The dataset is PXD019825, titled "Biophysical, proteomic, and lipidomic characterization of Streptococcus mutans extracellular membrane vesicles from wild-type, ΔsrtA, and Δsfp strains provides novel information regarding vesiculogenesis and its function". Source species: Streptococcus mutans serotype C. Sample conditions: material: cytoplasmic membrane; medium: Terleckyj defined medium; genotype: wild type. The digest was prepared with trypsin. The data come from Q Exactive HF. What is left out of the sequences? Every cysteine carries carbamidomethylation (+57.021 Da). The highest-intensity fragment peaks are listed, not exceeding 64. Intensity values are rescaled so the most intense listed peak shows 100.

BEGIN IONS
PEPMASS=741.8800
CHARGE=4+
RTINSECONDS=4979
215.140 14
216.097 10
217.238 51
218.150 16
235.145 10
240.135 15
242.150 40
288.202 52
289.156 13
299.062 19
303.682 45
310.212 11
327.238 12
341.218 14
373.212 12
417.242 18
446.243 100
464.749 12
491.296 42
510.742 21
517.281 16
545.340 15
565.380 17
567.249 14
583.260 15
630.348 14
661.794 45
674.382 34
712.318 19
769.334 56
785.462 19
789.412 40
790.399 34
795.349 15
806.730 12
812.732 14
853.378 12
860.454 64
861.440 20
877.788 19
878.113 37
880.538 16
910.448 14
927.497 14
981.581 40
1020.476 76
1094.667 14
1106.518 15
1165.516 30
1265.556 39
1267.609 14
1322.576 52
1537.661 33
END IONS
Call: IGYPVIVRPAFTLGGTGGGMCADEKELR (prob. 0.90)
Elemental formula: C130H210N36O39S2
Calculated monoisotopic mass: 2963.4997 Da
Error: -3.0 ppm
Share of listed intensity explained: 47%
Source protein: Carbamoyl phosphate synthase large chain (carB, Q8DUP3)
Protein positions: 162-189
Residues whose order the peaks leave open: I1-Y3, P4-L13, G18-M20, L27-R28
Assignments: [(288.202, "y2 +LR"), (417.242, "y3 +E"), (545.340, "y4 +K"), (674.382, "y5 +E"), (789.412, "y6 +D"), (860.454, "y7 +A"), (1020.476, "y8 +C"), (510.742, "y8^2"), (1265.556, "y11 +GGM"), (1322.576, "y12 +G"), (661.794, "y12^2"), (712.318, "y13^2 +T"), (1537.661, "y15 +GG"), (769.334, "y15^2"), (877.788, "y25^3"), (567.249, "y9-H2O^2"), (880.538, "b8-H2O"), (215.140, "internal-TL"), (216.097, "internal-GGT"), (310.212, "internal-PVI"), (565.380, "internal-PVIVR")]